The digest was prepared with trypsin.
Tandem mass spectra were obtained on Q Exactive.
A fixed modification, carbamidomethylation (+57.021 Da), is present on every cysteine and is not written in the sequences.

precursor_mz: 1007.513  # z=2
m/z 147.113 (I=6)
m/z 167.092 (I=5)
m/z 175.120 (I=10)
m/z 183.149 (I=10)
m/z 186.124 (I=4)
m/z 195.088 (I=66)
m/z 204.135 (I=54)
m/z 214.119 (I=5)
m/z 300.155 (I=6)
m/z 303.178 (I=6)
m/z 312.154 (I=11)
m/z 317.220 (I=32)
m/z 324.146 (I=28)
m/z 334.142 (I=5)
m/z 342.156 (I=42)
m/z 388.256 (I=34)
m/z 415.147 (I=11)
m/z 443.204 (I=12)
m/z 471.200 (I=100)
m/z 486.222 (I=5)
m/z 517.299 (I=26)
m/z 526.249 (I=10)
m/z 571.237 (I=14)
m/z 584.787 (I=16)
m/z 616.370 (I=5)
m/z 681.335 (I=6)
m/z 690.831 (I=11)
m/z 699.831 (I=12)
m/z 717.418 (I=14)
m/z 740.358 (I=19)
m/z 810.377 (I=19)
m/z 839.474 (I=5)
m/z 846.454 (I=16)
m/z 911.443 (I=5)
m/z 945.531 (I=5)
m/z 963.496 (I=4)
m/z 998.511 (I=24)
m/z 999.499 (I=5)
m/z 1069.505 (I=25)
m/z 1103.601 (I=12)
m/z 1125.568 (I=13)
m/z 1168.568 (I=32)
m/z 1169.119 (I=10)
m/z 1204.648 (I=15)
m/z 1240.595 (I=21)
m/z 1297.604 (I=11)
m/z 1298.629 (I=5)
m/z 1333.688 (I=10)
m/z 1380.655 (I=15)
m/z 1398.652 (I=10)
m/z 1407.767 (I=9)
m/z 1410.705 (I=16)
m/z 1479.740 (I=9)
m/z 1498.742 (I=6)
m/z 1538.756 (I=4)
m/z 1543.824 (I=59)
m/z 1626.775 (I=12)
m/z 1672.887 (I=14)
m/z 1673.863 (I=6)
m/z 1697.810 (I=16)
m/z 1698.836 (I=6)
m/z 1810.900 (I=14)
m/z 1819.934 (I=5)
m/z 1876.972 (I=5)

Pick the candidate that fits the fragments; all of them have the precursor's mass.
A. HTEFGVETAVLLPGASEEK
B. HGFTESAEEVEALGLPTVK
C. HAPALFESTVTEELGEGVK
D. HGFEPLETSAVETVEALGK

HGFEPLETSAVETVEALGK, labeled D. Looking at matched b and y ions, we get 2 for A, 7 for B, 2 for C and 31 for D.

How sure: high
Peak annotations:
- y1, 147.113
- a2, 167.092
- y2-18, 186.124
- b2, 195.088
- y2, 204.135
- internal-AVE, 300.155
- y3, 317.220
- b3-18, 324.146
- internal-GFE, 334.142
- b3, 342.156
- y4, 388.256
- a4, 443.204
- b4, 471.200
- y5, 517.299
- b10-18^2+, 526.249
- b11^2+, 584.787
- y6, 616.370
- b6, 681.335
- b13-18^2+, 690.831
- b13^2+, 699.831
- y7, 717.418
- b14-18^2+, 740.358
- b7, 810.377
- y8, 846.454
- b8, 911.443
- y9, 945.531
- precursor-18^2+, 998.511
- b10, 1069.505
- y11, 1103.601
- b11, 1168.568
- y12, 1204.648
- b12, 1297.604
- y13, 1333.688
- b13-18, 1380.655
- b13, 1398.652
- b14-18, 1479.740
- y15, 1543.824
- b15, 1626.775
- y16, 1672.887
- b16, 1697.810
- b17, 1810.900
- y17, 1819.934
- y18, 1876.972